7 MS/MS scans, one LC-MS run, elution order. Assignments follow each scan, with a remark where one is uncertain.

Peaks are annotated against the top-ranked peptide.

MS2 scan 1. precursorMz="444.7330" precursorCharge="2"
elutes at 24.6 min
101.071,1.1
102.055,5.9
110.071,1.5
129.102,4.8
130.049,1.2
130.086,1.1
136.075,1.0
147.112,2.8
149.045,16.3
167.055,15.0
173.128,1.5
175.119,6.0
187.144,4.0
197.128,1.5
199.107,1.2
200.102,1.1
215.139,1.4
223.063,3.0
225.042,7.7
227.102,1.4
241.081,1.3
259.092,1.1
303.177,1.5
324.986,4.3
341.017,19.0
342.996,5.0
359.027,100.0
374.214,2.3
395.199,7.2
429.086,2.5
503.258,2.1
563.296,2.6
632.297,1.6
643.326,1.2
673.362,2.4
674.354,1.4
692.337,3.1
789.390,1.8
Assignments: y_1+ at 175.119; y_4+ at 563.296; y_5+ at 692.337; y_6+ at 789.390; y_6++ at 395.199; b_2+ at 197.128; Imm-E at 102.055
Sequence: VPEMEKR (fair, 75%)

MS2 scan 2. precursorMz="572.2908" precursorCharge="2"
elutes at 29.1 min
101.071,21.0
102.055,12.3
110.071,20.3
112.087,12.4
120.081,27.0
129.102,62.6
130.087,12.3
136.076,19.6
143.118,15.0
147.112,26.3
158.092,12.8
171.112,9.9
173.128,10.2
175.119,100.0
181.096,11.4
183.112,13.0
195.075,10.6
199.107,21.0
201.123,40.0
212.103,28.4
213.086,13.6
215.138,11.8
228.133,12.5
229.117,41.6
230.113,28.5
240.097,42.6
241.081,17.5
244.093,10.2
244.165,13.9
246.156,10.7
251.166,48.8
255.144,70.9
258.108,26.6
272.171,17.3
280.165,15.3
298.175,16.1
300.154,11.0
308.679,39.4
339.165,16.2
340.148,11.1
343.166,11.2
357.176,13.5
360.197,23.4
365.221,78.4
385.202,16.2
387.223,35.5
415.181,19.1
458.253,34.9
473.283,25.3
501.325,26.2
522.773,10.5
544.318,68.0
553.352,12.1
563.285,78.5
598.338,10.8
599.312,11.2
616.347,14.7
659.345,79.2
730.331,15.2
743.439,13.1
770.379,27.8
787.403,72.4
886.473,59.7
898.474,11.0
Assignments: y_1+ at 175.119; y_2+ at 246.156; y_9+ at 898.474; b_3+ at 244.093; y_1-NH3+ at 158.092; a_1+ at 102.055; Imm-R-NH3 at 112.087
Sequence: EGGAPAAGREAR selected as M+2 (tentative, 45%); alternatively QEVTPDDLAR (speculative, 10%)

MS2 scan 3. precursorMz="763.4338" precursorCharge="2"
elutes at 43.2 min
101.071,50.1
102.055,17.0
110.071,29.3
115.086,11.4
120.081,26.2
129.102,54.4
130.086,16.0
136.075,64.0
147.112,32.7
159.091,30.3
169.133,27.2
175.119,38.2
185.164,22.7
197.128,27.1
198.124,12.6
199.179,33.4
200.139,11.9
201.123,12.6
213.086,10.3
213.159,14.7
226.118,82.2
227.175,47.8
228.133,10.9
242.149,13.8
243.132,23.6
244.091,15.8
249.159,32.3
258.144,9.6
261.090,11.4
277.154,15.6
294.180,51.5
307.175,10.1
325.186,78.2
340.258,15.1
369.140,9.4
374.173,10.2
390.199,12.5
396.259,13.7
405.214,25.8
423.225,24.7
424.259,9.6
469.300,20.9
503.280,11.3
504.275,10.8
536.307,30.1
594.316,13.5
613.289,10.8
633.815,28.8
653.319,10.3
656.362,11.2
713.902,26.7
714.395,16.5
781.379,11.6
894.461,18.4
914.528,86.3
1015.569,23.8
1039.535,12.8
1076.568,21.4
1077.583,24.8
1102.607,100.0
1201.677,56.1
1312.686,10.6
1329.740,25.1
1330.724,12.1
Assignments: y_1+ at 175.119; y_4+ at 504.275; y_8+ at 914.528; y_9+ at 1015.569; y_10+ at 1102.607; y_11+ at 1201.677; y_12+ at 1329.740; y_13++ at 713.902; b_2+ at 197.128; b_3+ at 325.186; b_4+ at 424.259; y_12-H2O++ at 656.362; b_3-H2O+ at 307.175; a_2+ at 169.133; a_4+ at 396.259; Imm-Q at 101.071
Sequence: VPQVSTPTLVE(me)VSR (good, 90%)
Calculated mass: 1524.8512 Da

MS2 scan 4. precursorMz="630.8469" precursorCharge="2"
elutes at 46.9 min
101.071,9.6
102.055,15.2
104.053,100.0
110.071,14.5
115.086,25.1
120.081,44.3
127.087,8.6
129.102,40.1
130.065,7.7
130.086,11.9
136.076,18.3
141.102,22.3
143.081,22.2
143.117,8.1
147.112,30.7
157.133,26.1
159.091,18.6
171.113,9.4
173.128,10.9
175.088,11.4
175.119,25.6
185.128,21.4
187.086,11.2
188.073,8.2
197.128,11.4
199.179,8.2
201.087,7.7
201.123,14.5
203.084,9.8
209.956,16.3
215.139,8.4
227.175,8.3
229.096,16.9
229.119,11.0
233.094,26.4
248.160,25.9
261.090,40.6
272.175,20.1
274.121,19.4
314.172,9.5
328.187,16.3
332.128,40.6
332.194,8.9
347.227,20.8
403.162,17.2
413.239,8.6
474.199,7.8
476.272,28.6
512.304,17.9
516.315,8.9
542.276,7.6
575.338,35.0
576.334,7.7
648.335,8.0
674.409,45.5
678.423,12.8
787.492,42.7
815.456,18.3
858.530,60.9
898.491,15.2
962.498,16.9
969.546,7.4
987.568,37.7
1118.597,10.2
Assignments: none
Sequence: unidentified

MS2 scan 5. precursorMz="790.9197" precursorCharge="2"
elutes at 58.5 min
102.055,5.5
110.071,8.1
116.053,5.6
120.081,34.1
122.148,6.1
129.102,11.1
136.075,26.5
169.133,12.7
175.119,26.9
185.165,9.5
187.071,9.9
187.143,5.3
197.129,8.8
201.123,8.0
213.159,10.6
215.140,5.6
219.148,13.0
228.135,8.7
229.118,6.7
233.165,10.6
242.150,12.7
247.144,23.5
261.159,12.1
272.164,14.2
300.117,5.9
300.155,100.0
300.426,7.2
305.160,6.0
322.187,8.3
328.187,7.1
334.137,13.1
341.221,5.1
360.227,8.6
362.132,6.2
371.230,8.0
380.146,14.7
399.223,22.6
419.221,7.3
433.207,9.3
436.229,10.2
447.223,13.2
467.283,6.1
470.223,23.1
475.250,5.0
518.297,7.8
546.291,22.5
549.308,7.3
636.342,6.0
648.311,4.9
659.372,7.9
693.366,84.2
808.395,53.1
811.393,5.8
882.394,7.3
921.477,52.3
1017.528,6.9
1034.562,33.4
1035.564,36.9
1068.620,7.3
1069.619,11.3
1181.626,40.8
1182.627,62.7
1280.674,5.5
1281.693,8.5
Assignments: y_1+ at 175.119; y_2+ at 322.187; y_3+ at 436.229; y_4+ at 549.308; y_5+ at 636.342; y_6+ at 693.366; y_7+ at 808.395; y_8+ at 921.477; y_9+ at 1034.562; y_10+ at 1181.626; b_2+ at 187.071; b_3+ at 300.155; b_4+ at 399.223; b_5+ at 546.291; b_6+ at 659.372; y_2-NH3+ at 305.160; y_9-NH3+ at 1017.528; a_4+ at 371.230; a_5+ at 518.297; IV-CO internal at 185.165; SI internal at 201.123; IV internal at 213.159; VF-CO internal at 219.148; IN internal at 228.135; DI internal at 229.118; FL-CO internal at 233.165; VF internal at 247.144; FL internal at 261.159; DIV internal at 328.187; IVF internal at 360.227; DIVF internal at 475.250; Imm-F at 120.081; y_9+ isotope at 1035.564; y_10+ isotope at 1182.627
Sequence: ADIVFLLDGSINFR selected as M+1 (good, 90%)
Calculated mass: 1578.8406 Da

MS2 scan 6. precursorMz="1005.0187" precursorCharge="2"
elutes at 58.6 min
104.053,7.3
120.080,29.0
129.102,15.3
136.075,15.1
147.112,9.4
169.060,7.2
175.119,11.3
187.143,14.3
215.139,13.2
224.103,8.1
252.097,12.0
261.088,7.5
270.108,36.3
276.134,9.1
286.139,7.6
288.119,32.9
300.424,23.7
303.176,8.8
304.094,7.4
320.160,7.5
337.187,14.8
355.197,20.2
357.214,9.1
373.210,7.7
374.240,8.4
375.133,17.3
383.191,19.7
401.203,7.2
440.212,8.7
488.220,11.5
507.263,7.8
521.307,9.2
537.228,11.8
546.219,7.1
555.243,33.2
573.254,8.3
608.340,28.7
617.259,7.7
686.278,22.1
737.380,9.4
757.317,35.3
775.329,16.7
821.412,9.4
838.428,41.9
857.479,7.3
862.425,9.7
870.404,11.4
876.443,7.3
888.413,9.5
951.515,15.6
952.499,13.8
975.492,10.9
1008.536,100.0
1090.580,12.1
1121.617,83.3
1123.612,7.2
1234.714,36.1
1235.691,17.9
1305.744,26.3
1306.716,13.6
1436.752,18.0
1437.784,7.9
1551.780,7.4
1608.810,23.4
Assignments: none
Sequence: no reliable match

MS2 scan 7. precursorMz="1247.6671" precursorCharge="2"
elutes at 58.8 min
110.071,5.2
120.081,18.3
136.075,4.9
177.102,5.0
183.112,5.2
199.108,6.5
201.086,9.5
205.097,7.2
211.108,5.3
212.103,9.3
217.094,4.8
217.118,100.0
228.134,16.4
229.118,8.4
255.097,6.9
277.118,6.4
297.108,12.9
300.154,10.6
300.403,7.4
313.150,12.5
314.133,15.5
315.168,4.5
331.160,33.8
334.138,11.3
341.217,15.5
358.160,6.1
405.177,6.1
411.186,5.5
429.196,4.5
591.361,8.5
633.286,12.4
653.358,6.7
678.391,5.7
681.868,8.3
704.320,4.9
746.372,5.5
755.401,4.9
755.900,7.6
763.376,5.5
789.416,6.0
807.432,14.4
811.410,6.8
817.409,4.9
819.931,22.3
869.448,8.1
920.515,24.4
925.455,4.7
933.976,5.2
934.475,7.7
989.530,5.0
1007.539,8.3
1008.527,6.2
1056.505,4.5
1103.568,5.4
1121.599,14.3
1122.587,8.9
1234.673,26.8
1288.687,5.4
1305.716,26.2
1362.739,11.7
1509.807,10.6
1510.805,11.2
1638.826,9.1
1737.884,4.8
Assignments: y_2+ at 217.118; y_3+ at 331.160; b_2+ at 228.134; b_3+ at 341.217; b_5+ at 591.361; b_6+ at 678.391; b_7+ at 807.432; b_8+ at 920.515; b_9+ at 1007.539; b_10+ at 1121.599; b_11+ at 1234.673; b_12+ at 1305.716; b_12++ at 653.358; b_13+ at 1362.739; b_13++ at 681.868; b_14+ at 1509.807; b_14++ at 755.401; b_15+ at 1638.826; b_15++ at 819.931; b_16+ at 1737.884; b_16++ at 869.448; b_17++ at 933.976; y_2-H2O+ at 199.108; y_3-H2O+ at 313.150; y_3-NH3+ at 314.133; b_2-NH3+ at 211.108; b_7-H2O+ at 789.416; b_9-H2O+ at 989.530; b_10-H2O+ at 1103.568; b_12-NH3+ at 1288.687; b_15-NH3++ at 811.410; b_17-NH3++ at 925.455; GF-CO internal at 177.102; EA internal at 201.086; GF internal at 205.097; NP internal at 212.103; EV internal at 229.118; FE internal at 277.118; VEA internal at 300.154; ISN internal at 315.168; GFE internal at 334.138; EVE internal at 358.160; AGFE internal at 405.177; EVEA internal at 429.196; Imm-H at 110.071; Imm-F at 120.081; b_14++ isotope at 755.900; b_17++ isotope at 934.475; b_14+ isotope at 1510.805
Sequence: LNLIHSEISNLAGFEVEAIINPT (firm, 99%)
Calculated mass: 2493.3115 Da

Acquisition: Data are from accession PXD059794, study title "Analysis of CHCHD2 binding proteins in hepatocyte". Species sampled: Mus musculus. The study seeks proteins that bind CHCHD2 in liver cells. Human CHCHD2 was overexpressed in primary mouse hepatocytes by adenovirus, and lysates were immunoprecipitated with an anti-CHCHD2 antibody or with rabbit IgG as a control. Bound proteins were identified by proteomics. Recorded for this sample: material: primary hepatocytes; genotype: overexpression of human CHCHD2 (adenovirus); extract: co-immunoprecipitation eluate. Proteolysis: trypsin. MS/MS acquired on Q Exactive HF.